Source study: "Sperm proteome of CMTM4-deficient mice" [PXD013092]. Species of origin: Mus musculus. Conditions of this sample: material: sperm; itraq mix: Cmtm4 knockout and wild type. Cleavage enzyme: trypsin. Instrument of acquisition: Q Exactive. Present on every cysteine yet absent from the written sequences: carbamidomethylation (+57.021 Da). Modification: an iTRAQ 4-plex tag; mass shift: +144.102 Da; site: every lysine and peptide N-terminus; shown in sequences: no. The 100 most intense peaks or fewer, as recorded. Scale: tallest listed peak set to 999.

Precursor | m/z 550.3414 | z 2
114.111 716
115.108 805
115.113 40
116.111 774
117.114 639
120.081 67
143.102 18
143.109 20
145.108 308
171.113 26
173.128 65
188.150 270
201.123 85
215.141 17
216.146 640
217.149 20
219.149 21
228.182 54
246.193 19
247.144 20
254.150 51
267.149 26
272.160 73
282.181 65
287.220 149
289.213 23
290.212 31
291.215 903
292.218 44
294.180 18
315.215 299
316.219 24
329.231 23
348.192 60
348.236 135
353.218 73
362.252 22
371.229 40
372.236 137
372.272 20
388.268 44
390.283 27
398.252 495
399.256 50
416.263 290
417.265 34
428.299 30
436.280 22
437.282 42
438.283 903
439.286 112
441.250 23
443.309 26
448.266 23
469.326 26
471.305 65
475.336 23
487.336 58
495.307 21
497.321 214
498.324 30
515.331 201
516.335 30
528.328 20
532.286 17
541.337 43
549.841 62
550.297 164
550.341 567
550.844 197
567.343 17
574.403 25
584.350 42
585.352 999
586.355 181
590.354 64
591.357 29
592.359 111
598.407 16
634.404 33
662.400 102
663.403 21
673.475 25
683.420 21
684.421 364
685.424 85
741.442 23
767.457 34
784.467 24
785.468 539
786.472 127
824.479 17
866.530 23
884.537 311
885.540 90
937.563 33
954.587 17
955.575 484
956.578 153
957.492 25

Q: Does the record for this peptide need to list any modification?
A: No.

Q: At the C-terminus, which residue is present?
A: Lysine, symbol K.

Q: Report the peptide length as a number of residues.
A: A total of 7 residues.

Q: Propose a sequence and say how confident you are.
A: AVTVFFK
Confidence in the match: secure

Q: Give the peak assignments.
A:
| m/z | ion |
|---|---|
| 114.111 | reporter |
| 115.108 | reporter |
| 115.113 | reporter |
| 116.111 | reporter |
| 117.114 | reporter |
| 120.081 | imm F |
| 145.108 | cleaved tag |
| 173.128 | int(VT-CO) |
| 188.150 | a1 |
| 201.123 | int(VT) |
| 216.146 | b1 |
| 217.149 | b1 iso1 |
| 219.149 | int(VF-CO) |
| 247.144 | int(VF) |
| 287.220 | a2 |
| 291.215 | y1 |
| 292.218 | y1 iso1 |
| 315.215 | b2 |
| 316.219 | b2 iso1 |
| 348.192 | int(TVF) |
| 388.268 | a3 |
| 398.252 | b3-H2O |
| 399.256 | b3-H2O iso1 |
| 416.263 | b3 |
| 417.265 | b3 iso1 |
| 438.283 | y2 |
| 439.286 | y2 iso1 |
| 487.336 | a4 |
| 497.321 | b4-H2O |
| 498.324 | b4-H2O iso1 |
| 515.331 | b4 |
| 516.335 | b4 iso1 |
| 541.337 | prec-H2O 2+ |
| 550.341 | prec 2+ |
| 550.844 | prec 2+ iso1 |
| 567.343 | y3-H2O |
| 585.352 | y3 |
| 586.355 | y3 iso1 |
| 634.404 | a5 |
| 662.400 | b5 |
| 663.403 | b5 iso1 |
| 684.421 | y4 |
| 685.424 | y4 iso1 |
| 767.457 | y5-H2O |
| 785.468 | y5 |
| 786.472 | y5 iso1 |
| 866.530 | y6-H2O |
| 884.537 | y6 |
| 885.540 | y6 iso1 |

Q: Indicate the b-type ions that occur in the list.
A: b1, b2, b3, b4 and b5.

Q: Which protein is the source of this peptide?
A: Monocarboxylate transporter 2 (Slc16a7, O70451), residues 40 to 46.